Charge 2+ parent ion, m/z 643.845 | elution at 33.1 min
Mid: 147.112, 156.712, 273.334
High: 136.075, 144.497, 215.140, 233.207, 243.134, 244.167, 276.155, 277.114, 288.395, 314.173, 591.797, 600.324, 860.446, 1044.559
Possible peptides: {"IEAIENVLEEK": 0.99}
Modified residues: none; Chemical formula: C56H95N13O21; Calculated monoisotopic mass: 1285.6765 Da; Share of listed intensity explained: 59%; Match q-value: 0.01; Neutral mass: 1285.675 Da
Annotated peaks:
mz,ion
147.112,y1
215.140,a2
243.134,b2
276.155,y2
314.173,b3
600.324,y5-NH3
860.446,y7
1044.559,y9

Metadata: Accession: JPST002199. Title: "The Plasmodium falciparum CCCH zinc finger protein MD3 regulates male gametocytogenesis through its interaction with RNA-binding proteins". Experimental condition: organism: Plasmodium falciparum. The sample was digested using trypsin. Fragmentation was carried out by HCD.